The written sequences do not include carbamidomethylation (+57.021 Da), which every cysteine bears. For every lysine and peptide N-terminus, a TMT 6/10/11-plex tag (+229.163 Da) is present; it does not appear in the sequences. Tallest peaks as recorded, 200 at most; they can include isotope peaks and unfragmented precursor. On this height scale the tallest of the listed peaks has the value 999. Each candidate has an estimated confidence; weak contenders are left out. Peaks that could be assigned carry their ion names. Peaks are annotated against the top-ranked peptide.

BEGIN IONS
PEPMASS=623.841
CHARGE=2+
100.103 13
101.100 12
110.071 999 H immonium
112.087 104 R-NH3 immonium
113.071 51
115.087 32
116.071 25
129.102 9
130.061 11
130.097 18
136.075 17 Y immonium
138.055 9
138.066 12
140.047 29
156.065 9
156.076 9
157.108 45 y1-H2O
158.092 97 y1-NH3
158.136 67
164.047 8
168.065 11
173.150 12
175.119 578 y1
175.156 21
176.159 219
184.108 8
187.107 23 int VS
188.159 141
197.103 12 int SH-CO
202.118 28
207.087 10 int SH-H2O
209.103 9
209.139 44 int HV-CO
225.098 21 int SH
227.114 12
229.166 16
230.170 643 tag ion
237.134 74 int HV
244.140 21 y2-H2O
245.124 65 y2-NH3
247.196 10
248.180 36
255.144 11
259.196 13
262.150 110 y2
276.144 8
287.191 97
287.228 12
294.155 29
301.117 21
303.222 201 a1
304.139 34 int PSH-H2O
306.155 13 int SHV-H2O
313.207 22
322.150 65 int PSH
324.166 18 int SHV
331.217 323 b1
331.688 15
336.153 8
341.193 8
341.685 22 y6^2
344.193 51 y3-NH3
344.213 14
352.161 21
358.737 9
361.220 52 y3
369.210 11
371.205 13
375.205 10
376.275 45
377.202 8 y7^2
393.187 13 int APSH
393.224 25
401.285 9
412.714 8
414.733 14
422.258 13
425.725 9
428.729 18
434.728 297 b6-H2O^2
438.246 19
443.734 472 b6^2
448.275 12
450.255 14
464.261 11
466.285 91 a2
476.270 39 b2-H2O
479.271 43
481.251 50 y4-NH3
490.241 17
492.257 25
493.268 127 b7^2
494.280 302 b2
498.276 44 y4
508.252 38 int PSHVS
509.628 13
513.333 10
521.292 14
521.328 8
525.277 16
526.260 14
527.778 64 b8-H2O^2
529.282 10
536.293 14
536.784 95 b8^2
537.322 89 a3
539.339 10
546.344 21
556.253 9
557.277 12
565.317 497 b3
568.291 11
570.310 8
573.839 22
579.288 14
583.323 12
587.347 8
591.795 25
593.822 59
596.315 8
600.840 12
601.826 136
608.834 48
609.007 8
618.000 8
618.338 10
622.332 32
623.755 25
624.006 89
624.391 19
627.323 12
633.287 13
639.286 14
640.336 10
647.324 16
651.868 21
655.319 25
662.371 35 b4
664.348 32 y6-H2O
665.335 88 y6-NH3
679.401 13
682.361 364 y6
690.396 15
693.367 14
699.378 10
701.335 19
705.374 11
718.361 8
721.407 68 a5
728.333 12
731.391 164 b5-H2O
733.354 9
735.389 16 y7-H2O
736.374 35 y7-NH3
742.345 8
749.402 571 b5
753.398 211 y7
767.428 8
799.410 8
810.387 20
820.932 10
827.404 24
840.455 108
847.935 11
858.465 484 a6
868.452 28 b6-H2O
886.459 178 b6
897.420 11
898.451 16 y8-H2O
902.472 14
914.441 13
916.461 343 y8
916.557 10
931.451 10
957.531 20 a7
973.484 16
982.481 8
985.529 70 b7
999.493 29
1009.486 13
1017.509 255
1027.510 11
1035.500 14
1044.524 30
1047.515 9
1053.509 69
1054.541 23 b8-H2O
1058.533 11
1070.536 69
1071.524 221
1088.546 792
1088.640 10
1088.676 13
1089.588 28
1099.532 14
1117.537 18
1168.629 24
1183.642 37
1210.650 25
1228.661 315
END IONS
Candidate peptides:
- TYAPSHVSR (confident)
PTMs: only the fixed ones
Backbone bonds with an ion: 8 of 8
From protein: Coatomer subunit beta' (NEMVEDRAFT_v1g239070, A7RL77)
Location: 759-767
Species: Nematostella vectensis
Precursor neutral mass: 1245.667 Da
Residues whose order the peaks leave open: none

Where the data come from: Biological source: Nematostella vectensis. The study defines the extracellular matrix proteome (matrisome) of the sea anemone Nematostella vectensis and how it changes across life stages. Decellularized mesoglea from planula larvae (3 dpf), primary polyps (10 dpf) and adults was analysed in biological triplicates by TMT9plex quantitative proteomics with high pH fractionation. Sample conditions: material: decellularized mesoglea (extracellular matrix). Cleaved with trypsin. Instrument: Q Exactive.